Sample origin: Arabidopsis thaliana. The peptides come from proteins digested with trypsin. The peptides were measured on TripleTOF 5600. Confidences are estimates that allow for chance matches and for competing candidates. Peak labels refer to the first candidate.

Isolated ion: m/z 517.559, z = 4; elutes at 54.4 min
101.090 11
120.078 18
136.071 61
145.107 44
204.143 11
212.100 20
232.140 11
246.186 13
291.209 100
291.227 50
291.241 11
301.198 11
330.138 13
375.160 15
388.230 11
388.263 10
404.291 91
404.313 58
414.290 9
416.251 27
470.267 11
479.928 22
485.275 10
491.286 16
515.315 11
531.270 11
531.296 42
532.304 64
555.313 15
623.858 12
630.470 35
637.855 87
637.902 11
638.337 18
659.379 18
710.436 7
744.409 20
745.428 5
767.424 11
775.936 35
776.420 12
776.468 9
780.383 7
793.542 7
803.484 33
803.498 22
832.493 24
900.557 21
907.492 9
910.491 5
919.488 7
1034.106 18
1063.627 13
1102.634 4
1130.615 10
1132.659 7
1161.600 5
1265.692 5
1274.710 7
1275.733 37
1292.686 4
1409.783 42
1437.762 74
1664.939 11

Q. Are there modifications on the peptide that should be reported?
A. Yes. Modification(s): an iTRAQ 4-plex tag on the N-terminus, an iTRAQ 4-plex tag on K5 and an iTRAQ 4-plex tag on K14.

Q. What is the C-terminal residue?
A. Lysine (K)

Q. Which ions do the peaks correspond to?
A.
| m/z | ion |
|---|---|
| 404.291 | y2 |
| 630.470 | y4 |
| 793.542 | y5 |
| 232.140 | b1 |
| 531.296 | b4 |
| 803.484 | b5 |
| 900.557 | b6 |
| 532.304 | b7²⁺ |
| 1274.710 | b9 |
| 637.855 | b9²⁺ |
| 1437.762 | b10 |
| 775.936 | b11²⁺ |
| 767.424 | b11-NH3²⁺ |
| 204.143 | a1 |
| 388.263 | a3 |

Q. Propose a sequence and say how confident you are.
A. [iTRAQ4plex]-SLADK[iTRAQ4plex]PYPNYLLLK[iTRAQ4plex] (confidence 99%)